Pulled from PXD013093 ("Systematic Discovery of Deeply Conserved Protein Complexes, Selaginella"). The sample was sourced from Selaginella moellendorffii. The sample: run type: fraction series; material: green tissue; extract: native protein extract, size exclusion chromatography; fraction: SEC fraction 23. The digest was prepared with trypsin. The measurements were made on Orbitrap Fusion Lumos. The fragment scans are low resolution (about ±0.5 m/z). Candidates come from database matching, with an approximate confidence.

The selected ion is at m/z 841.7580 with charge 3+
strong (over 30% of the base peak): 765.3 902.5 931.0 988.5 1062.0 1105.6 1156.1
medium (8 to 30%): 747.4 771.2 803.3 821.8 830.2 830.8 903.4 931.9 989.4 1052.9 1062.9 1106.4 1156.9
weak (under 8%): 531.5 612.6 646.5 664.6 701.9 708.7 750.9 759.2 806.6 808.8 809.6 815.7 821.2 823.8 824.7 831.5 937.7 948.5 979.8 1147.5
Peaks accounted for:
m/z 612.6: y5
m/z 806.6: y7
m/z 937.7: y8
m/z 747.4: y13++
m/z 902.5: y16++
m/z 664.6: b6
m/z 646.5: b6-H2O
Proposed peptide: VNTSFDGPNVDVLIDMGHPLLNR
Certainty: 90%
PTMs: none
Formula: C110H175N31O35S
Monoisotopic mass: 2522.2588 Da
Mass error: -2.6 ppm
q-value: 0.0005